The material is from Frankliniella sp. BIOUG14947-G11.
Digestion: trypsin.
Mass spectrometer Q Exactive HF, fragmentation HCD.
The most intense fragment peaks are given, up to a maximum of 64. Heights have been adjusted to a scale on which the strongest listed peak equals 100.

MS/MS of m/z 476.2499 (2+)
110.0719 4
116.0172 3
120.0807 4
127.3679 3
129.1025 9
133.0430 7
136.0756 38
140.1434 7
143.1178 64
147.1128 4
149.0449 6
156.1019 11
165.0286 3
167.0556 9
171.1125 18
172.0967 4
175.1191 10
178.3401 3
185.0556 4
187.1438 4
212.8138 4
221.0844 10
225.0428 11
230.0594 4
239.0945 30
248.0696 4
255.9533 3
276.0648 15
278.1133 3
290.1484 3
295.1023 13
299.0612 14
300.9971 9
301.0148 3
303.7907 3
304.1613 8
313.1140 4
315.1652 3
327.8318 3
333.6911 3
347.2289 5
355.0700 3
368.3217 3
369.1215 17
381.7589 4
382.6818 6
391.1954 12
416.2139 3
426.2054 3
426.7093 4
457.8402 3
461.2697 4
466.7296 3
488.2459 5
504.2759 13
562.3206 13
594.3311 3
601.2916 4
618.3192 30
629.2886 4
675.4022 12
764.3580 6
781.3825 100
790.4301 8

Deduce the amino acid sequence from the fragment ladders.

The precursor appears at m/z 476.2499 with charge 2+; its neutral mass is 950.485 Da.

y ladder from the C-terminus, baseline water + proton = 19.018:
y1 175.1191: +156.1013 = R
y2 304.1613: +129.0422 = E
y 504.2759: +200.1146 = a gap, perhaps L/I + S, or T + V
y 618.3192: +114.0433 = N
y 781.3825: +163.0633 = Y
Between the last y ion and the whole peptide (MH+): 170.11 = a gap, perhaps A + V, or G + L/I

What the steps support is <170.11>YN<200.1146>ER; they leave the rest open.

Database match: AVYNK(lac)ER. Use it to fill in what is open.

AV accounts for the 170.11 gap (calc. 170.106).
K(lac) accounts for the 200.1146 gap (calc. 200.116).
Calculated mass 950.482 Da; observed 950.485 Da.

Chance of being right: 0.90
Labelled peaks:
| m/z | ion |
|---|---|
| 781.3825 | y5+ |
| 143.1178 | a2+ |
| 136.0756 | imm(Y) |
| 618.3192 | y4+ |
| 171.1125 | b2+ |
| 504.2759 | y3+ |
| 391.1954 | y5++ |
| 175.1191 | y1+ |
| 304.1613 | y2+ |
| 382.6818 | y5-NH3++ |
| 764.3580 | y5-NH3+ |
| 601.2916 | y4-NH3+ |
| 315.1652 | internal NK(lac) |
| 278.1133 | internal YN |